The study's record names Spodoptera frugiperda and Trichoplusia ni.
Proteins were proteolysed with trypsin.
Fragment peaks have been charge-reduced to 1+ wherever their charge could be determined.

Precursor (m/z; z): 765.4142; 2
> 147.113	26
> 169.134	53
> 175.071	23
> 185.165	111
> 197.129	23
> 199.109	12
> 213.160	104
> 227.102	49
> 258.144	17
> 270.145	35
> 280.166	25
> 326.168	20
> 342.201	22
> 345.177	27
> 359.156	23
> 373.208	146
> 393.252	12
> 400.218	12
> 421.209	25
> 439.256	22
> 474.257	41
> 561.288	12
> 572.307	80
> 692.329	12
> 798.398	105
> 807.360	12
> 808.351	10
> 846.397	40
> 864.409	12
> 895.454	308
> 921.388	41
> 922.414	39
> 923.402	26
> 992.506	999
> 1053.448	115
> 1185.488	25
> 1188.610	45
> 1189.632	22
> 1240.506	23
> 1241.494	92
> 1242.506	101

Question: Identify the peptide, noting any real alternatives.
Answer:
  LVEPVPPPEPVNDK	firm, 99%

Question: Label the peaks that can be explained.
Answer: y1 at 147.11, internal PV-CO at 169.13, a2 at 185.17, internal PV at 197.13, internal EP-CO at 199.11, b2 at 213.16, internal EP at 227.10, internal VEP at 326.17, b3 at 342.20, y3-NH3 at 359.16, internal PPPE at 421.21, b4 at 439.26, y5 at 572.31, y7 at 798.40, y8 at 895.45, y9 at 992.51, y11 at 1188.61

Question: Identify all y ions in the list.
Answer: y1, y5, y7, y8, y9 and y11.